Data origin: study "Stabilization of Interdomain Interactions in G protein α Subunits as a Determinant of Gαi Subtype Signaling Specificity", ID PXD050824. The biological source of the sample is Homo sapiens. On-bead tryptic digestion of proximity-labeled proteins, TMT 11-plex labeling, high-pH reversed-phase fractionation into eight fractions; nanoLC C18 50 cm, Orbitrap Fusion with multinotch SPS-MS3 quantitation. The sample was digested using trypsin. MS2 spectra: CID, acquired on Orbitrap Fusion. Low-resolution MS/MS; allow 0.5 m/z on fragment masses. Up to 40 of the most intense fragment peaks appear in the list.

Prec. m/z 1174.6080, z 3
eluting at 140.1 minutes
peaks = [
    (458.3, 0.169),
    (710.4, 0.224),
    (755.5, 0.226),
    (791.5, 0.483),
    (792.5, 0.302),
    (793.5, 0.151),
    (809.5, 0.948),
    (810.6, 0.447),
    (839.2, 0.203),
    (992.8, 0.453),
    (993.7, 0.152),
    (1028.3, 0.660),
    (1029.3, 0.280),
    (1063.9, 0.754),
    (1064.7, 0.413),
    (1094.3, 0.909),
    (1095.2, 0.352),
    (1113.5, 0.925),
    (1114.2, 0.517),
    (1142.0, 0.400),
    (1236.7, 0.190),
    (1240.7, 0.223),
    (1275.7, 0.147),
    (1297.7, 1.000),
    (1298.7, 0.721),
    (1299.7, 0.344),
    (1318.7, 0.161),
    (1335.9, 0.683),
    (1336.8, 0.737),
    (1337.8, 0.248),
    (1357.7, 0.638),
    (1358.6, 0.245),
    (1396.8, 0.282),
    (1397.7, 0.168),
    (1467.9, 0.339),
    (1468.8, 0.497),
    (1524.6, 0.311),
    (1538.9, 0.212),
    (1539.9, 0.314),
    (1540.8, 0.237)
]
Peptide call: (tmt)-FVFSVPQMAVPEGDLHAAVGAPVMSPLSPGER (90%)
Monoisotopic mass: 3520.8050 Da; Precursor error: -0.8 ppm; Explained intensity: 65%; Precursor neutral mass: 3520.802 Da
Assigned peaks:
mz,ion
458.3,y(4)
710.4,b(4)
755.5,y(7)
791.5,b(5)-H2O
792.5,b(5)-H2O isotope
809.5,b(5)
810.6,b(5) isotope
992.8,b(16)^2
1028.3,b(17)^2
1063.9,b(18)^2
1094.3,y(22)^2
1113.5,b(19)^2
1142.0,b(20)^2
1236.7,b(9)
1240.7,y(12)
1297.7,y(13)
1298.7,y(13) isotope
1318.7,b(10)-NH3
1335.9,b(10)
1396.8,y(14)
1397.7,y(14) isotope
1467.9,y(15)
1538.9,y(16)